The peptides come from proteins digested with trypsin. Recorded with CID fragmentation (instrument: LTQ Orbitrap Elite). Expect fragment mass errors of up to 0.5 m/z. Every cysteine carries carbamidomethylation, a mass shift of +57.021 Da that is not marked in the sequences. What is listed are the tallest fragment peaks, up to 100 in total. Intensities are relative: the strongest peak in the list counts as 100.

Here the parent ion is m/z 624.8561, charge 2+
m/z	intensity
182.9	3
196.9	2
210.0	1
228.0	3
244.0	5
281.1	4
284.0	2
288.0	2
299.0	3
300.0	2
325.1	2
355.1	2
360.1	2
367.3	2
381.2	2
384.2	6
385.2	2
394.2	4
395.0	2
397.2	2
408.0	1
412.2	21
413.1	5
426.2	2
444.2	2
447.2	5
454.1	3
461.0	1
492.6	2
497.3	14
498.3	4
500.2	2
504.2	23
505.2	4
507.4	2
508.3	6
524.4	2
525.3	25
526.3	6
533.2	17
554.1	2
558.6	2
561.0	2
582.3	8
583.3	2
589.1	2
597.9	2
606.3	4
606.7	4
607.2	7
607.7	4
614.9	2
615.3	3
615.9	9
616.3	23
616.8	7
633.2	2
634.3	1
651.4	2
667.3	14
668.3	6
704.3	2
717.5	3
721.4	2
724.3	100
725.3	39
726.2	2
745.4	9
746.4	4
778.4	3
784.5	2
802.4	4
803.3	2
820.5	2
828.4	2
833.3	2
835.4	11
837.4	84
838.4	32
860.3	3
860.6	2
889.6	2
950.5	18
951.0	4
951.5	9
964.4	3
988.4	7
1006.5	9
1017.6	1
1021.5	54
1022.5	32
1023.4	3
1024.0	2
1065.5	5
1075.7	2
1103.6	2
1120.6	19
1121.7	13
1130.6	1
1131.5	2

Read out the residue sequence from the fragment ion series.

The precursor sits at m/z 624.8561 with charge 2+, so the neutral mass is 1247.698 Da.

y ladder, starting at 19.018 for water plus a proton, read from the C-terminus:
y ion 447.2: +428.2 = a gap, left open
y ion 504.2: +57.0 = G
y ion 667.3: +163.1 = Y
y ion 724.3: +57.0 = G
y ion 837.4: +113.1 = L/I
y ion 950.5: +113.1 = L/I
y ion 1021.5: +71.0 = A
y ion 1120.6: +99.1 = V
From the final y ion to the whole peptide (MH+): 128.1 = K/Q

Reading the b ions from the N-terminus, with a proton (1.007) as the start:
b ion 412.2: +411.2 = a gap, left open
b ion 525.3: +113.1 = L/I
b ion 582.3: +57.0 = G
b ion 745.4: +163.1 = Y
b ion 802.4: +57.0 = G
b ion 889.6: +87.2 = S
Step from the final b ion to the whole peptide (MH+ - H2O): 341.1 = a gap, left open

Partial sequence: (K/Q)VALLGYGS<341.1>. Read L as L or I.

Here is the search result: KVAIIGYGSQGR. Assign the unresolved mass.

341.1 = QGR (calculated 341.181)
Whole peptide: calculated 1247.699 Da, measured 1247.698.

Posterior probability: 99%
Annotated peaks:
281.1  b3-H2O
384.2  a4
394.2  b4-H2O
412.2  b4
413.1  b4 M+1
447.2  y4
497.3  a5
504.2  y5
505.2  y5 M+1
508.3  b5-NH3
525.3  b5
526.3  b5 M+1
582.3  b6
583.3  b6 M+1
615.9  precursor-H2O^2
667.3  y6
668.3  y6 M+1
724.3  y7
725.3  y7 M+1
745.4  b7
746.4  b7 M+1
802.4  b8
803.3  b8 M+1
820.5  y8-NH3
837.4  y8
838.4  y8 M+1
889.6  b9
950.5  y9
1021.5  y10
1022.5  y10 M+1
1120.6  y11
1121.7  y11 M+1